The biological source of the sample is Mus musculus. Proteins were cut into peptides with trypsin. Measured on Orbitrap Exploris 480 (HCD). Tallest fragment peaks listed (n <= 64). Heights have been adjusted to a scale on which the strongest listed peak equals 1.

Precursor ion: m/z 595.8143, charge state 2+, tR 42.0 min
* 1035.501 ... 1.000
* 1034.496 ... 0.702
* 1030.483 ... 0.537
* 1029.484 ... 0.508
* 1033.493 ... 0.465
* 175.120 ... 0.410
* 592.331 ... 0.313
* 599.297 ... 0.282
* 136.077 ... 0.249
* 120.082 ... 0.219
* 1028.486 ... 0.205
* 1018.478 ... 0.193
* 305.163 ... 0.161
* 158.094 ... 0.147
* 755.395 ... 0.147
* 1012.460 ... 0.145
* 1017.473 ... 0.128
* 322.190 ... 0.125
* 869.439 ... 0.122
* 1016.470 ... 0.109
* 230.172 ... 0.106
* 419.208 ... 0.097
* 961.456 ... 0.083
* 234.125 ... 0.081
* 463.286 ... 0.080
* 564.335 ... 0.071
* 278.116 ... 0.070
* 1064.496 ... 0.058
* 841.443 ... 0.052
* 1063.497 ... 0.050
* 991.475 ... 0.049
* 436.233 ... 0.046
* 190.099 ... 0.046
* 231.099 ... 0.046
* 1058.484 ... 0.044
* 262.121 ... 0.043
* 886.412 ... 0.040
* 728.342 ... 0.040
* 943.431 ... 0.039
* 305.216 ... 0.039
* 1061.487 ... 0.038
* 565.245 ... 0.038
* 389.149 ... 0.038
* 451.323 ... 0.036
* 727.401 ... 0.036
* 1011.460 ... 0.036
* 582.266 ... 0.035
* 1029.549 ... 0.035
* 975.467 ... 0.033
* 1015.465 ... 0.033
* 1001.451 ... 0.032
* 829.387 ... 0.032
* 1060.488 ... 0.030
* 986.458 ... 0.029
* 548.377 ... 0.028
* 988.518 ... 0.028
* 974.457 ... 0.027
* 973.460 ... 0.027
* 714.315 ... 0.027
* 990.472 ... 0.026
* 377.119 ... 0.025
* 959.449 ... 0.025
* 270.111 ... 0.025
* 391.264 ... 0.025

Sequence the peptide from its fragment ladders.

Taking the precursor at m/z 595.8143 with its charge of 2+, we get a neutral mass of 1189.614 Da.

y series from the C-terminal end, starting value H2O + H+ (19.018):
y1 175.120: +156.102 = R
y2 322.190: +147.070 = F
y3 436.233: +114.043 = N
y4 599.297: +163.064 = Y
y5 728.342: +129.045 = E
y6 829.387: +101.045 = T
Remainder from the last y ion to MH+: 361.23 = G with the terminal +304.21

The b-ion series, read from the N-terminus, with a start of 1.007 (one proton):
b2 463.286: +462.279 = a gap, perhaps A + S, or G + T, after taking off the terminal +304.21
b3 592.331: +129.045 = E
b4 755.395: +163.064 = Y
b5 869.439: +114.044 = N
Step from the final b ion to the whole peptide (MH+ - H2O): 303.17 = a gap, perhaps F + R

Peptide match [+304.2071]-GTEYNFR; calc. mass 1189.605 Da.

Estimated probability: 99%
What each peak is:
| m/z | ion |
|---|---|
| 120.082 | immonium F |
| 136.077 | immonium Y |
| 158.094 | y1-NH3 |
| 175.120 | y1 |
| 305.163 | y2-NH3 |
| 305.216 | whole tag |
| 322.190 | y2 |
| 419.208 | y3-NH3 |
| 436.233 | y3 |
| 463.286 | b2 |
| 564.335 | a3 |
| 582.266 | y4-NH3 |
| 592.331 | b3 |
| 599.297 | y4 |
| 727.401 | a4 |
| 728.342 | y5 |
| 755.395 | b4 |
| 829.387 | y6 |
| 841.443 | a5 |
| 869.439 | b5 |